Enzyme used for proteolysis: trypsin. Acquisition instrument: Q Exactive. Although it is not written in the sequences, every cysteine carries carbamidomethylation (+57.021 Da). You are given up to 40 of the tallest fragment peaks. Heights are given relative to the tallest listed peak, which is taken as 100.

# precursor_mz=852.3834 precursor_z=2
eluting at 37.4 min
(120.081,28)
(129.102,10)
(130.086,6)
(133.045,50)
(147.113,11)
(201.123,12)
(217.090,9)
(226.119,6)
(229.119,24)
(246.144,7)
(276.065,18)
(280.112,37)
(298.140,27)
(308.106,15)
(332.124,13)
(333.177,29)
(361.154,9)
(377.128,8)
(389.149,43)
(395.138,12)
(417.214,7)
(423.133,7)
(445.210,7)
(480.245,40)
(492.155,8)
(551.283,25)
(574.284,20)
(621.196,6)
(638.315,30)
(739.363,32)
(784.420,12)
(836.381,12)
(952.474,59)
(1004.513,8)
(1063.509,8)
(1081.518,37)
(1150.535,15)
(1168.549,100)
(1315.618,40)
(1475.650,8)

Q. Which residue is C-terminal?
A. Lysine, written K.

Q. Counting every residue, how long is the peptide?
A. Its length is 15 residues.

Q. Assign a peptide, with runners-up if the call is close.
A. IDCFSEVNTSAFGEK
Posterior probability: 99%

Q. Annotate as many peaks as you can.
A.
immonium F	120.081
y1-H2O	129.102
y1-NH3	130.086
immonium C(cam)	133.045
y1	147.113
a2	201.123
b2	229.119
int DC	276.065
int CF-CO	280.112
int CF	308.106
y3	333.177
a3	361.154
int CFS-H2O	377.128
b3	389.149
int CFS	395.138
int DCF	423.133
y4	480.245
y5	551.283
y6	638.315
y7	739.363
y8-NH3	836.381
y9	952.474
y10-H2O	1063.509
y10	1081.518
y11-H2O	1150.535
y11	1168.549
y12	1315.618
y13	1475.650

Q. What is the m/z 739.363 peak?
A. The identity of the m/z 739.363 peak is y7: the last 7 residues (TSAFGEK), charge 1+.

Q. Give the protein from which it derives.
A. Nucleolar protein 56 (LOC112293418, A9RLI9, Physcomitrium patens), residues 385 to 399.

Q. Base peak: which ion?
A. Assignment for m/z 1168.549: y11, i.e. the last 11 residues (SEVNTSAFGEK), charge 1+.